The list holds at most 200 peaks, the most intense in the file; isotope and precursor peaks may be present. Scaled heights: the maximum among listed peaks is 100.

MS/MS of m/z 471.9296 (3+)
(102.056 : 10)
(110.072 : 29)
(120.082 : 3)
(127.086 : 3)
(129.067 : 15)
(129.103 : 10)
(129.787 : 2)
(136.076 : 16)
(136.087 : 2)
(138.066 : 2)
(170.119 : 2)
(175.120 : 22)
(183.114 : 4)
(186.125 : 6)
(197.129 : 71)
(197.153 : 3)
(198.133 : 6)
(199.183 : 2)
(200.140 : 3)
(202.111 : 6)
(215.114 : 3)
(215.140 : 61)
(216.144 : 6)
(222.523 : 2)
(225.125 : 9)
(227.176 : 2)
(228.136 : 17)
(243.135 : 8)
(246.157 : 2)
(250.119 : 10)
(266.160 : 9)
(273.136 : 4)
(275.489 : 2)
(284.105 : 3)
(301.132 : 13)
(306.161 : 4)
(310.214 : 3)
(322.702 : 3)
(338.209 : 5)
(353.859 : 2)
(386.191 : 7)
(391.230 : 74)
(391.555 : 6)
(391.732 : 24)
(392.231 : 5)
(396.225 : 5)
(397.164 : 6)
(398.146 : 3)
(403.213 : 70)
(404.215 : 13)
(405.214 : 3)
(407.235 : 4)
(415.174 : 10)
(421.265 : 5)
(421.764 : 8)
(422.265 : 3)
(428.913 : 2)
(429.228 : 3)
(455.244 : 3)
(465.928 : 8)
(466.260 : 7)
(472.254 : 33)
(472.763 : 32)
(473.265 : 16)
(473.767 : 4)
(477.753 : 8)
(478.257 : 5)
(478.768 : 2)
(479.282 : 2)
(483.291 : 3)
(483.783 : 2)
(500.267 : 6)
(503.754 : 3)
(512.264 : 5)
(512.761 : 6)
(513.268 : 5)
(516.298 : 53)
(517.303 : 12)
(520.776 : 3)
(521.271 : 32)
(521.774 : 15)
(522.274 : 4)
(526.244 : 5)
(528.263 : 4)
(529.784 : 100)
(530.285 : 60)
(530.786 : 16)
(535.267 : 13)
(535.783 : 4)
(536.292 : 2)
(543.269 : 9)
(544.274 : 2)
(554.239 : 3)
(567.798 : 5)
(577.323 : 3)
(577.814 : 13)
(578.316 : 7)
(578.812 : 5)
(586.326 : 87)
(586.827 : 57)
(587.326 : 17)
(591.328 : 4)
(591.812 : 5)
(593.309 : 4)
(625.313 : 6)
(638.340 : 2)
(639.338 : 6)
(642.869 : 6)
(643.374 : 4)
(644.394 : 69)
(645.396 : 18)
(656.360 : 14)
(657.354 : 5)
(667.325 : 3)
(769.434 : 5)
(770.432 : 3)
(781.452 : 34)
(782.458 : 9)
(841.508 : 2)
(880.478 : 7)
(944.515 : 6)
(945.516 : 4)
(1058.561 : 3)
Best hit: EIINYHKLPMR, 0.99
Mods: none | Chemical formula: C64H104N18O16S | Mass error: +5.0 ppm | Explained intensity: 71% | Protein match: Fe-S oxidoreductase (SAMN02745219_00785, A0A1M6CWW4) | Residues: 439-449
Peak labels:
| m/z | ion |
|---|---|
| 102.056 | a1 |
| 110.072 | imm. H |
| 136.076 | imm. Y |
| 175.120 | y1 |
| 199.183 | internal II-CO |
| 200.140 | internal IN-CO |
| 202.111 | y3++ |
| 215.140 | a2 |
| 216.144 | a2 M+1 |
| 225.125 | b2-H2O |
| 227.176 | internal II |
| 228.136 | internal IN |
| 243.135 | b2 |
| 266.160 | internal HK |
| 273.136 | internal YH-CO |
| 301.132 | internal YH |
| 306.161 | y2 |
| 322.702 | y5++ |
| 338.209 | b3-H2O |
| 386.191 | y3-NH3 |
| 391.230 | y6++ |
| 391.732 | y6++ M+1 |
| 392.231 | y6++ M+2 |
| 403.213 | y3 |
| 404.215 | y3 M+1 |
| 415.174 | internal NYH |
| 428.913 | y10+++ |
| 429.228 | internal YHK |
| 465.928 | p-H2O+++ |
| 466.260 | p-H2O+++ M+1 |
| 516.298 | y4 |
| 517.303 | y4 M+1 |
| 521.271 | y8-NH3++ |
| 521.774 | y8-NH3++ M+1 |
| 522.274 | y8-NH3++ M+2 |
| 529.784 | y8++ |
| 530.285 | y8++ M+1 |
| 530.786 | y8++ M+2 |
| 543.269 | internal NYHK |
| 544.274 | internal NYHK M+1 |
| 577.814 | y9-NH3++ |
| 578.316 | y9-NH3++ M+1 |
| 586.326 | y9++ |
| 586.827 | y9++ M+1 |
| 587.326 | y9++ M+2 |
| 642.869 | y10++ |
| 643.374 | y10++ M+1 |
| 644.394 | y5 |
| 645.396 | y5 M+1 |
| 781.452 | y6 |
| 782.458 | y6 M+1 |
| 880.478 | b7-H2O |
| 944.515 | y7 |
| 945.516 | y7 M+1 |
| 1058.561 | y8 |

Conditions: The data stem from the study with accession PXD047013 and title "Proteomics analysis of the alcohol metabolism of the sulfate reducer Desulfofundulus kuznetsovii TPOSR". In terms of species, the sample is from Desulfofundulus sp. TPOSR. Conditions of this sample: strain: TPOSR (DSM 110707); genome: GCF_011393055.1; material: cells; treatment: lactate (20 mM) as electron donor; time: mid-exponential phase. The protein sample was treated with trypsin for digestion. Setup: Orbitrap Exploris 480, HCD.